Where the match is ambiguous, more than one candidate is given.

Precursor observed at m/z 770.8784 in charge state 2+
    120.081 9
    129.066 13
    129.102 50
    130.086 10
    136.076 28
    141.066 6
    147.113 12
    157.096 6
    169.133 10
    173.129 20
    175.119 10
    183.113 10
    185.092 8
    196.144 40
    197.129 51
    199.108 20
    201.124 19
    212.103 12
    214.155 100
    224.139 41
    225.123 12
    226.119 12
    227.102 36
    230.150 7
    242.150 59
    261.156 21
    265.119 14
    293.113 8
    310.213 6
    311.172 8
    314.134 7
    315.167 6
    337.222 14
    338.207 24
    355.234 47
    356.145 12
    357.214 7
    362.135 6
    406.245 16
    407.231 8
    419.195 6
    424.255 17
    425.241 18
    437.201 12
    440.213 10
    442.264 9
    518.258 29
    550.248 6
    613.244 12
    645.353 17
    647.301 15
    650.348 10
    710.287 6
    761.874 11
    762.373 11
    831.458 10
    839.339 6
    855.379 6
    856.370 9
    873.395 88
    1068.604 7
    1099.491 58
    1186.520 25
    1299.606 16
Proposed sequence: QLLSPEPEEGAENK - high, 99%
Formula: C65H105N17O26
Monoisotopic mass: 1539.7417 Da
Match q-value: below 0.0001
Protein: Cadherin-16 (Cdh16, O88338)
Residues: 378-391
Residues the ladder does not order: Q1-L2, P5-E6, P7-E8, G10-E12
Assigned peaks: 129.07 (int. GA), 129.10 (y1-18), 130.09 (y1-17), 147.11 (y1), 157.10 (int. SP-28), 173.13 (int. LS-28), 183.11 (int. LS-18), 185.09 (int. SP), 199.11 (int. PE-28), 201.12 (int. LS), 214.16 (a2), 224.14 (b2-18), 225.12 (b2-17), 227.10 (int. PE), 242.15 (b2), 261.16 (y2), 314.13 (int. SPE), 337.22 (b3-18), 338.21 (b3-17), 355.23 (b3), 356.15 (int. EPE), 424.26 (b4-18), 425.24 (b4-17), 437.20 (y8^2+), 442.26 (b4), 518.26 (y5), 550.25 (y10^2+), 613.24 (int. PEEGAE), 647.30 (y6), 650.35 (b6-18), 761.87 (prec-18^2+), 762.37 (prec-18^2+ isotope), 855.38 (y8-18), 856.37 (y8-17), 873.40 (y8), 1099.49 (y10), 1186.52 (y11), 1299.61 (y12)

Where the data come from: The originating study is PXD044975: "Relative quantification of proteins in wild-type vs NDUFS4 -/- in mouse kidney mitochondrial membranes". organism=Mus musculus. Conditions of this sample: material: kidney mitochondrial membranes; genotype: Ndufs4 knockout (-/-); health: Leigh syndrome model; time: age 4-5 weeks. Proteins were subjected to digestion with trypsin. Mass spectrometer Q Exactive HF, fragmentation HCD.